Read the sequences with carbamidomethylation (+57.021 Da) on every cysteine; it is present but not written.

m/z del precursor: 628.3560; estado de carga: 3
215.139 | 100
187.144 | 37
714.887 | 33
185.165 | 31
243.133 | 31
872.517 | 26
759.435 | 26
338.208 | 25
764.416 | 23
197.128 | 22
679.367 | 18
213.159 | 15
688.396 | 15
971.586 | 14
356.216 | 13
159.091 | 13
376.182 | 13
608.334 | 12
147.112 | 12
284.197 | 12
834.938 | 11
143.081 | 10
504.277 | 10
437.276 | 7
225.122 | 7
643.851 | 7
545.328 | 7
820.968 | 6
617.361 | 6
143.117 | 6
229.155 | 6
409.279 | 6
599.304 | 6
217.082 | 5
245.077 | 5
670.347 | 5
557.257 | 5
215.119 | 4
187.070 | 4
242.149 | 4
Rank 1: EILVAAADEVLAALKNDK
Certainty: near certain
PTMs: none
Chemical formula: C83H143N21O28
Error: +2.7 ppm
Neutral mass: 1882.046 Da
Assigned peaks:
- internal-AA, 143.081
- y1, 147.112
- internal-LV-CO, 185.165
- internal-AD, 187.070
- internal-LV, 213.159
- a2, 215.139
- internal-DE-CO, 217.082
- b2-H2O, 225.122
- internal-VAA, 242.149
- b2, 243.133
- internal-DE, 245.077
- internal-LVA, 284.197
- b3-H2O, 338.208
- b3, 356.216
- y3, 376.182
- b4-H2O, 437.276
- y4, 504.277
- y11²⁺, 608.334
- y5, 617.361
- y12²⁺, 643.851
- y13²⁺, 679.367
- y6, 688.396
- y14²⁺, 714.887
- y7, 759.435
- y15²⁺, 764.416
- y16²⁺, 820.968
- y8, 872.517
- y9, 971.586

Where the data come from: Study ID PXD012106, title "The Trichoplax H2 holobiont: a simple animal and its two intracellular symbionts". The specimen is from Trichoplax sp. H2. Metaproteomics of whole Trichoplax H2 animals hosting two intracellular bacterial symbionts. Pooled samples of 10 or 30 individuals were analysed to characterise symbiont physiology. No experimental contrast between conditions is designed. Proteolytic enzyme: trypsin. MS/MS on Q Exactive, fragmentation by HCD.